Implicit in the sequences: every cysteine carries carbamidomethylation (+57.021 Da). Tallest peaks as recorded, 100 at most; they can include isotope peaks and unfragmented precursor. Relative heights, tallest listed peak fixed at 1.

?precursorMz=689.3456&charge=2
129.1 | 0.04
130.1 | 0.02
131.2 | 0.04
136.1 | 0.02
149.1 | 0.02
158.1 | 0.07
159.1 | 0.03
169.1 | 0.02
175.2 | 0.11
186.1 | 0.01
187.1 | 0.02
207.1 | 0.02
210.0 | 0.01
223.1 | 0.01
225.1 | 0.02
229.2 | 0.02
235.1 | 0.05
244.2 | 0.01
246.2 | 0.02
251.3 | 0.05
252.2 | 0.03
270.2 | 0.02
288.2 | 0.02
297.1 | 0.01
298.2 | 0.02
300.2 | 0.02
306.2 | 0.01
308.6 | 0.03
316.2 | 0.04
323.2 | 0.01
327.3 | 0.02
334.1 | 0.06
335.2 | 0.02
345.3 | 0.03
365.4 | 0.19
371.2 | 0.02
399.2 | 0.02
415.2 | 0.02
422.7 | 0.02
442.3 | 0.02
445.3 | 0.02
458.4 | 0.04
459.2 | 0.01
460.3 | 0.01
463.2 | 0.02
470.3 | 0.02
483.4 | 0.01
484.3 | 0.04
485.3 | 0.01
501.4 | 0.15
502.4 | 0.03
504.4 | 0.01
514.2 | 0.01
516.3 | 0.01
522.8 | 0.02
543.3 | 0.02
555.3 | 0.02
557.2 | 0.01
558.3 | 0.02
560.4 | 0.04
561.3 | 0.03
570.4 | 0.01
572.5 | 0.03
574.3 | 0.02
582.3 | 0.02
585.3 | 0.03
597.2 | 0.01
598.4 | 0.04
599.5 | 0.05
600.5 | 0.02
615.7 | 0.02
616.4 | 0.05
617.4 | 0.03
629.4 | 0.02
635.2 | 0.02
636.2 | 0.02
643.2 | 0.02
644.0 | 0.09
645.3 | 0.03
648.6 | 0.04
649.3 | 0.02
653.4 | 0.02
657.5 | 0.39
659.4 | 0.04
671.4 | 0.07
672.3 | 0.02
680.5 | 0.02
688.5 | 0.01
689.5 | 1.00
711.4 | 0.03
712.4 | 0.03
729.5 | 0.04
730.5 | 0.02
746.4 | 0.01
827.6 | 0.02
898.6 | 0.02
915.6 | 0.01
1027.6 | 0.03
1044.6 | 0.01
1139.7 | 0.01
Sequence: M[+15.9949]SVEADIN[+0.9840]GLRR (90%)
Mods: oxidation on M1 and deamidation on N8; Calculated mass: 1376.6718 Da; Mass error: +3.5 ppm; Source protein: Keratin, type I cytoskeletal 14 (KRT14, P02533); Residues: 212-223; Species: Homo sapiens
Peak annotations:
365.4,y6^2
501.4,y4
175.2,y1
158.1,y1-NH3
334.1,b3
235.1,b2
616.4,y5
458.4,y8^2
729.5,y6
316.2,b3-H2O
598.4,y5-H2O
484.3,y4-NH3
502.4,y4 isotope
712.4,y6-NH3
463.2,b4
207.1,a2
730.5,y6 isotope
445.3,b4-H2O
483.4,y4-H2O
1044.6,y9
516.3,b5-H2O
915.6,y8
485.3,y4-NH3 isotope
306.2,a3

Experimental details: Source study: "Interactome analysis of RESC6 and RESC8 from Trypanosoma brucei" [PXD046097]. Species sampled: Trypanosoma brucei. The study asks how the organizer protein RESC14 shapes protein interactions within the RNA editing substrate binding complex in Trypanosoma brucei mitochondria. RESC6 and RESC8 were TurboID-tagged in a RESC14 RNAi background, biotinylated mitochondrial proteins were pulled down with streptavidin, and the parental 29-13 cells served as the negative control. Sample details: strain: procyclic form 29-13; material: mitochondrial extract; extract: streptavidin pulldown of biotinylated proteins; genotype: RESC6-TurboID, RESC14 RNAi. Protein cleavage by trypsin. Precursors were fragmented using HCD; instrument: Orbitrap Fusion Lumos. Fragments were measured at unit resolution, so match them within 0.5 m/z.